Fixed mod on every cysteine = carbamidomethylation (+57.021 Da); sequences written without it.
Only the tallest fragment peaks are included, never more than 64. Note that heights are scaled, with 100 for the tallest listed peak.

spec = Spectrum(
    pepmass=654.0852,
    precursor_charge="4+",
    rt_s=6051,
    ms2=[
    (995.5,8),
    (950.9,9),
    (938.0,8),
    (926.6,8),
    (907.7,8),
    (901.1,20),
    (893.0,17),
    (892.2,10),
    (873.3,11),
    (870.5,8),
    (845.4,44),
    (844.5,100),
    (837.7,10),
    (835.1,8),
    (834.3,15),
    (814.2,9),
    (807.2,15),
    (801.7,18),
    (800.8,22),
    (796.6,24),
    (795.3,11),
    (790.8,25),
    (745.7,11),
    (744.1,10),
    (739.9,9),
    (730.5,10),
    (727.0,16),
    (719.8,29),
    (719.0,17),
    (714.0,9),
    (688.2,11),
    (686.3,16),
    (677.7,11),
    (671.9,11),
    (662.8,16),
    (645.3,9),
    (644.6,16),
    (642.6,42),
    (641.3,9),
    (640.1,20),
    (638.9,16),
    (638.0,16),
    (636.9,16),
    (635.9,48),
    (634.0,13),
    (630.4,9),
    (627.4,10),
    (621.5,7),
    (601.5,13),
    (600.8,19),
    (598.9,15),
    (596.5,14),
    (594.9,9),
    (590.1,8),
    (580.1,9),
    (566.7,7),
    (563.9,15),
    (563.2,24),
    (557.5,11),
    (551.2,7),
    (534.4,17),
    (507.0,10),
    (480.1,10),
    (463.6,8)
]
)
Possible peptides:
- LLSIASEVLSYLQAYEEASHYAR, 0.90
Modifications: none
Formula: C118H181N29O38
Monoisotopic mass: 2612.3122 Da
Mass error: -0.2 ppm
Bonds covered: 3 of 22
Observed mass: 2612.312 Da
Order not shown by the fragments: L1-V8, S10-L12, Q13-R23
Fragment ions: 844.5 = y14++; 901.1 = y15++; 662.8 = y11++; 995.5 = b10-H2O+; 926.6 = b9+

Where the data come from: Digestion enzyme: trypsin. Precursor fragmentation: CID. MS2 resolution: low (0.5 m/z tolerance).